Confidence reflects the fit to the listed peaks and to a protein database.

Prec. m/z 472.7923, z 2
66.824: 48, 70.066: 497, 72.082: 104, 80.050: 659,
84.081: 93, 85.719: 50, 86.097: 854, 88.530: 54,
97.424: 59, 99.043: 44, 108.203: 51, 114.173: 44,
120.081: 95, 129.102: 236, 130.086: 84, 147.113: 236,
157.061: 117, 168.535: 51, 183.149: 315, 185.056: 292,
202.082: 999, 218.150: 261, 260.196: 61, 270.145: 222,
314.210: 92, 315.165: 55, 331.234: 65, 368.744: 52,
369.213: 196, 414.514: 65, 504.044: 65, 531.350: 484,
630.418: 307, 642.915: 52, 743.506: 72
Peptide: SNLVSLLAK
Posterior probability: 99%
Precursor error: -0.2 ppm
Bond coverage: 6 of 8
Source protein: DUF87 domain-containing protein (NVIE_016830, A0A060HKE9)
Taxon: Nitrososphaera viennensis
Observed mass: 943.570 Da
Residues whose order the peaks leave open: S1-N2, S5-L6
Peak annotations: immonium V (72.082) | immonium K-NH3 (84.081) | immonium L/I (86.097) | y1-H2O (129.102) | y1-NH3 (130.086) | y1 (147.113) | b2-NH3 (185.056) | b2 (202.082) | y2 (218.150) | y3-NH3 (314.210) | b3 (315.165) | y3 (331.234) | y5 (531.350) | y6 (630.418) | y7 (743.506)

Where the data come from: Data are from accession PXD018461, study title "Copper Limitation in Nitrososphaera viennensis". Source species: Nitrososphaera viennensis EN76. The sample: strain: EN76; material: cells; treatment: copper limitation (TETA chelator); time: 13 days; extract: TRIzol protein extract. Protein cleavage by trypsin. Instrument used: Q Exactive Plus. The peak lists were processed by MaxQuant, which moves fragments of known charge to their 1+ m/z.